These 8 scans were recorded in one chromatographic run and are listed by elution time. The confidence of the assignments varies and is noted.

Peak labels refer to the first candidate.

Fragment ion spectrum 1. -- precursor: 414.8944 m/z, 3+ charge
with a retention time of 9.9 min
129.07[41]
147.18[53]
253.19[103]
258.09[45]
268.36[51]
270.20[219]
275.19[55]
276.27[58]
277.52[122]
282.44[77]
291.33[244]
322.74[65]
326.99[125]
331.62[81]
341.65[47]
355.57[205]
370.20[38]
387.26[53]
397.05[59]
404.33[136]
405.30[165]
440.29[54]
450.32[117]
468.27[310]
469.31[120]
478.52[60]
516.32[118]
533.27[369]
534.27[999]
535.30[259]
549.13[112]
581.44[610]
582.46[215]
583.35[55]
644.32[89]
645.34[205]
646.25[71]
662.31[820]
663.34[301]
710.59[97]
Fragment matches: y1-H2O at 129.07, y1 at 147.18, b2-NH3 at 253.19, y2-H2O at 258.09, b2 at 270.20, y2 at 276.27, b5²⁺ at 291.33, y5-H2O²⁺ at 322.74, y5²⁺ at 331.62, b6²⁺ at 355.57, y3-H2O at 387.26, y3 at 405.30, a4 at 440.29, b4-H2O at 450.32, b4 at 468.27, b4+i at 469.31, y4-H2O at 516.32, y4 at 534.27, y4+i at 535.30, b9²⁺ at 549.13, b5 at 581.44, b5+i at 582.46, y5-H2O at 644.32, y5-NH3 at 645.34, y5-NH3+i at 646.25, y5 at 662.31, y5+i at 663.34
Assignment: LRPTLQEEQ[+0.9840]K
Reliability: low, 50%
Alternatives: LRPTLQ[+0.9840]EEQK, low, 45%
Protein's organism: Rattus norvegicus; Neutral mass: 1241.661 Da

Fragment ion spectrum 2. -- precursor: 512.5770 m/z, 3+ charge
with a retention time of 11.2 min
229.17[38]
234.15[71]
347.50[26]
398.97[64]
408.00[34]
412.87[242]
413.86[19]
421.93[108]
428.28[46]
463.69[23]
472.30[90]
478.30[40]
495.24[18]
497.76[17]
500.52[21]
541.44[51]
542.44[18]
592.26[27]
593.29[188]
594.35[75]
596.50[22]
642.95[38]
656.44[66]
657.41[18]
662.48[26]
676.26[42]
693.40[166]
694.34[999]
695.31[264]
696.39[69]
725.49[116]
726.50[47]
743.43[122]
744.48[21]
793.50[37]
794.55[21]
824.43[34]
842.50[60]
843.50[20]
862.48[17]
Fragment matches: y2 at 234.15, b8-H2O²⁺ at 412.87, b8²⁺ at 421.93, b4 at 428.28, b9²⁺ at 472.30, y4 at 478.30, b5 at 541.44, b5+i at 542.44, y5 at 593.29, b6 at 656.44, b6+i at 657.41, y6-H2O at 676.26, y6 at 694.34, b7-H2O at 725.49, b7-H2O+i at 726.50, b7 at 743.43, b7+i at 744.48, y7 at 793.50, y7+i at 794.55, b8-H2O at 824.43, b8 at 842.50, b8+i at 843.50
Assignment: RDGVLDSVTDQ[+0.9840]DSK
Reliability: very high, 98%
Theoretical neutral mass: 1534.7111 Da; Matched intensity: 72%; Bonds covered: 8 of 13; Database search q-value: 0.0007; Neutral mass: 1534.709 Da

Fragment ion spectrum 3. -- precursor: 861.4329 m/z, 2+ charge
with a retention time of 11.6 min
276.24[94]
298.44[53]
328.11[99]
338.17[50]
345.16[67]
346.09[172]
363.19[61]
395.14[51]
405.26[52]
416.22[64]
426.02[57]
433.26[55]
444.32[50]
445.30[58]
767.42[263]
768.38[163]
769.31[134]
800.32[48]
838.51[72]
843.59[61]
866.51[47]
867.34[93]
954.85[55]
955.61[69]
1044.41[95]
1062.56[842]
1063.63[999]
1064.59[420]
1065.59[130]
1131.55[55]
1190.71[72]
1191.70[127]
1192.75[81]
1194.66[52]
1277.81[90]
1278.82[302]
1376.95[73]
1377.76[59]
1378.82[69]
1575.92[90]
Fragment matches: y2 at 276.24, b3-NH3 at 328.11, b3 at 345.16, y3 at 405.26, a4 at 416.22, b4 at 444.32, y6 at 768.38, b8-NH3 at 838.51, y7 at 867.34, y9 at 1063.63, y9+i at 1064.59, y10 at 1191.70, y10+i at 1192.75, y11 at 1278.82, b14 at 1575.92
Assignment: SQEVSKPVVSFEQ[+0.9840]EK
Reliability: moderate, 75%
Alternatives: SQ[+0.9840]EVSKPVVSFEQEK, very low, 15%
Protein's organism: Rattus norvegicus; Neutral mass: 1720.851 Da

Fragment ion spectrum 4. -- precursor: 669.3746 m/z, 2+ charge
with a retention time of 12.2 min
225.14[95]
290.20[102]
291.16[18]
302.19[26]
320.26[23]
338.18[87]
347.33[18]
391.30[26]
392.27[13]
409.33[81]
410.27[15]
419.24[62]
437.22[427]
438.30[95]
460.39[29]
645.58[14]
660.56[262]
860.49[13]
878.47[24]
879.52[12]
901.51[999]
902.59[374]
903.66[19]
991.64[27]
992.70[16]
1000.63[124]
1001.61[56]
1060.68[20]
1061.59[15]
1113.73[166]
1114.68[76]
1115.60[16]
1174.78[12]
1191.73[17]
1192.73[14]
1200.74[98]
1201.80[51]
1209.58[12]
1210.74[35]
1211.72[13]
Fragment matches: b2 at 225.14, b3-H2O at 320.26, b3 at 338.18, y3 at 347.33, a4 at 409.33, b4-H2O at 419.24, b4 at 437.22, b4+i at 438.30, y4 at 460.39, precursor-H2O²⁺ at 660.56, b8-H2O at 860.49, b8 at 878.47, b8+i at 879.52, y8 at 901.51, y8+i at 902.59, b9 at 991.64, b9+i at 992.70, y9 at 1000.63, y9+i at 1001.61, b10-H2O at 1060.68, y10 at 1113.73, y10+i at 1114.68, b11 at 1191.73, b11+i at 1192.73, y11 at 1200.74, y11+i at 1201.80
Assignment: HSLVPQ[+0.9840]SQISLK
Reliability: low, 50%
Alternatives: HSLVPQSQ[+0.9840]ISLK, low, 45%
Protein's organism: Rattus norvegicus; Neutral mass: 1336.735 Da

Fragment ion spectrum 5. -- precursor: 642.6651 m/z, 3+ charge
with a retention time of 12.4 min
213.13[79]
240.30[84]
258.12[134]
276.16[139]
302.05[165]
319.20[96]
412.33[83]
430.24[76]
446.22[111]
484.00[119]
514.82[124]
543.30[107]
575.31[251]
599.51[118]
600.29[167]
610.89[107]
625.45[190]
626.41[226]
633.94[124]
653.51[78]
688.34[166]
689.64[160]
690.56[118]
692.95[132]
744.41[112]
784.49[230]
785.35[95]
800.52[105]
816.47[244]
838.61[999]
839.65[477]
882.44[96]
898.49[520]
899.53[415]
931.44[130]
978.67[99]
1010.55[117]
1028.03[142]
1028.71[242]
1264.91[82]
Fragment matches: y2-H2O at 258.12, y2 at 276.16, y4 at 446.22, y9²⁺ at 514.82, b5 at 543.30, y5 at 575.31, b11-H2O²⁺ at 610.89, b6-H2O at 653.51, y6 at 688.34, b7 at 784.49, y7 at 816.47, b8 at 898.49, y8 at 931.44, y9-H2O at 1010.55
Assignment: LKN[+0.9840]GEQLNPDQLEAVEK
Reliability: high, 85%
Alternatives: LKNGEQ[+0.9840]LNPDQLEAVEK, very low, 5%
Theoretical neutral mass: 1924.9742 Da; Matched intensity: 34%; Bonds covered: 9 of 16; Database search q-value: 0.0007; Protein's organism: Rattus norvegicus; Neutral mass: 1924.973 Da

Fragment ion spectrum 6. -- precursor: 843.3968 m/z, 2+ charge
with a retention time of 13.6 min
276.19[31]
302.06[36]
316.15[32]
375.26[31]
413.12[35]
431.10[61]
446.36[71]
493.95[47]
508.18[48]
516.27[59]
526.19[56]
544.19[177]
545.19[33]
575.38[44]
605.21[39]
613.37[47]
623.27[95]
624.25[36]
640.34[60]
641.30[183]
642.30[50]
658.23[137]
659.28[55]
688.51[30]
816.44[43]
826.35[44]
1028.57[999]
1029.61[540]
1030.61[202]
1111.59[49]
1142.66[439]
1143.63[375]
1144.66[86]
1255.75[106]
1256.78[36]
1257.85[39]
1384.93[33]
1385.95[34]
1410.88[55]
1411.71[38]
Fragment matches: y2 at 276.19, b3 at 302.06, y3 at 375.26, b4-H2O at 413.12, b4 at 431.10, y4 at 446.36, a5 at 516.27, b5-H2O at 526.19, b5 at 544.19, b5+i at 545.19, y5 at 575.38, b6-H2O at 640.34, b6-NH3 at 641.30, b6-NH3+i at 642.30, b6 at 658.23, b6+i at 659.28, y6 at 688.51, y7 at 816.44, y9 at 1028.57, y9+i at 1029.61, b10 at 1111.59, y10 at 1142.66, y10+i at 1143.63, y11 at 1255.75, y11+i at 1256.78, b13 at 1410.88, b13+i at 1411.71
Assignment: N[+0.9840]GEQ[+0.9840]LNPDQLEAVEK
Reliability: high, 95%
Theoretical neutral mass: 1684.7792 Da; Matched intensity: 83%; Bonds covered: 10 of 14; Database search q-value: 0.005; Protein's organism: Rattus norvegicus; Neutral mass: 1684.779 Da

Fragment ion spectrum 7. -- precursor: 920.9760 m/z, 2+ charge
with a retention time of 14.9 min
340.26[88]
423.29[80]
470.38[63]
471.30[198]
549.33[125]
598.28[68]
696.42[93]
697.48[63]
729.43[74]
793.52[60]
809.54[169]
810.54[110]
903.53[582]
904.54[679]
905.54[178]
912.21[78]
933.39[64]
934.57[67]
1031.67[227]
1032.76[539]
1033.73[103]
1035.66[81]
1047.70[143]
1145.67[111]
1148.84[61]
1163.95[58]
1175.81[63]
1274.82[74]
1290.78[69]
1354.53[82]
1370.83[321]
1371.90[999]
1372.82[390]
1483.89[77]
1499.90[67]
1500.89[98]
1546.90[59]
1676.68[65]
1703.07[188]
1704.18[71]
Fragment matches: b4 at 470.38, y4 or b5-H2O at 549.33, b6 at 696.42, b7 at 809.54, b7+i at 810.54, y7 at 903.53, precursor-H2O²⁺ at 912.21, y8 at 1032.76, y8+i at 1033.73, b9 at 1035.66, y9 at 1145.67, y11 at 1371.90, y11+i at 1372.82, y12 at 1499.90
Assignment: ELVQPEIQ[+0.9840]PQEFLNR
Reliability: moderate, 70%
Alternatives: ELVQPEIQPQ[+0.9840]EFLNR, very low, 20%
Protein's organism: Rattus norvegicus; Neutral mass: 1839.937 Da

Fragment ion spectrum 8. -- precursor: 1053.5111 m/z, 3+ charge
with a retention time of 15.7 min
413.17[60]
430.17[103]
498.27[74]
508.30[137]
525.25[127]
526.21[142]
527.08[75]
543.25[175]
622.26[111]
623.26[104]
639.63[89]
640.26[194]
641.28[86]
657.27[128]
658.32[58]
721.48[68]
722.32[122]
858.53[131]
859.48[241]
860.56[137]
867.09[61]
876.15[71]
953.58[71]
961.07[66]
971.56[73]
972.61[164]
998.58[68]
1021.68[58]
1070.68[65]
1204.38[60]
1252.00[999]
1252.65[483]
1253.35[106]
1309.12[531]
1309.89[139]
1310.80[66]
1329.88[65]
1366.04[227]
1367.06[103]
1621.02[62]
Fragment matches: b4-NH3 at 413.17, b4 at 430.17, b5-H2O at 525.25, b5-NH3 at 526.21, b5 at 543.25, b6-NH3 at 640.26, b6-NH3+i at 641.28, b6 at 657.27, b6+i at 658.32, y6 at 721.48, y7 at 858.53, y8-H2O at 953.58, y8 at 971.56, b9 at 998.58, y9 at 1070.68, y21²⁺ at 1252.00, y22²⁺ at 1309.12
Assignment: N[+0.9840]GEQLNPDQ[+0.9840]LEAVEKYEEVLHNLEFAK
Reliability: low, 45%
Alternatives: NGEQ[+0.9840]LNPDQ[+0.9840]LEAVEKYEEVLHNLEFAK, very low, 20%; N[+0.9840]GEQLNPDQLEAVEKYEEVLHN[+0.9840]LEFAK, very low, 10%; NGEQ[+0.9840]LNPDQLEAVEKYEEVLHN[+0.9840]LEFAK, very low, 5%
Neutral mass: 3157.511 Da

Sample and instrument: The sample derives from Rattus norvegicus. The study looks for proteins that associate with the RNA-binding protein RNG140 (caprin2), which is involved in translational regulation. CHO cells stably expressing GFP or RNG140-GFP were immunoprecipitated with anti-GFP, and the co-precipitated proteins were identified by mass spectrometry. Digestion enzyme: trypsin. Run on LTQ Orbitrap Elite. Fragments were measured at unit resolution, so match them within 0.5 m/z.